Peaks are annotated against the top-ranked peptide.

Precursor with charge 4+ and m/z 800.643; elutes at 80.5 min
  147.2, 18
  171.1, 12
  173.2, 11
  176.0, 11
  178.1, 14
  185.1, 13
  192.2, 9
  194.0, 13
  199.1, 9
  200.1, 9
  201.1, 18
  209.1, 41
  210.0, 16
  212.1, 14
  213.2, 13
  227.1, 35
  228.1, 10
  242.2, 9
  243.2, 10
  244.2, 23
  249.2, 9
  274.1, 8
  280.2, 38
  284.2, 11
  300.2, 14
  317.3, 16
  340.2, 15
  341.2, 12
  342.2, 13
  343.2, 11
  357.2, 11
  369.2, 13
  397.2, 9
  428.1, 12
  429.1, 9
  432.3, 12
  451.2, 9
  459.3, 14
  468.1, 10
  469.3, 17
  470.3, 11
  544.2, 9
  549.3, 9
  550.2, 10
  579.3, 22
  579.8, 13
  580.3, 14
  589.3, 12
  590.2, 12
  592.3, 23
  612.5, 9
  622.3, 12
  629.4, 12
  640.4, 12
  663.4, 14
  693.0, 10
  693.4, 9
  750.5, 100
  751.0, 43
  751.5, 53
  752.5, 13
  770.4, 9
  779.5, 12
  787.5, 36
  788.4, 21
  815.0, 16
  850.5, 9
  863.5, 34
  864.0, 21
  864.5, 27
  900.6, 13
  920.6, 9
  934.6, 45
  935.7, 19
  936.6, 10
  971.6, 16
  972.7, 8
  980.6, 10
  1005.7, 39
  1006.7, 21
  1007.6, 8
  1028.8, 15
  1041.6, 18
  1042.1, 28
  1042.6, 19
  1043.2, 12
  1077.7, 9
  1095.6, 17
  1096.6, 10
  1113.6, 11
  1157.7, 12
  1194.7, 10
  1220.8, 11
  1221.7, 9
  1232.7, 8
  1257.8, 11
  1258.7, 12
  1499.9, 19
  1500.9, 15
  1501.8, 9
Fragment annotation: y1 = 147.2, y3 = 317.3, y4 = 432.3, y5 = 592.3, y6 = 663.4, y7 = 750.5, y8 = 863.5, y9 = 934.6, y10 = 1005.7, y13 = 1232.7, b2 = 209.1, b3 = 280.2, b9 = 971.6, b11^2 = 579.3, b13^2 = 693.0, b20^2 = 1041.6, b11 or y12-H2O = 1157.7, y9 isotope = 935.7, y10 isotope = 1006.7
Suggested sequence: AHAPAC[Carbamidomethyl]HLLGEVQDPELEGGLAAISAC[Carbamidomethyl]DGLK 99%
PTMs: carbamidomethylation on C6 and carbamidomethylation on C27
Chemical formula: C136H219N39O46S2
Bonds covered: 16 of 30
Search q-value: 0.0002
Measured neutral mass: 3198.543 Da
Order taken from the database: A1-H2, P4-L9, G10-E11, V12-Q13, D14-E18, G29-L30

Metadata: Enzymatic digestion was performed using trypsin. Precursors were fragmented using HCD. Low-resolution MS/MS; allow 0.5 m/z on fragment masses.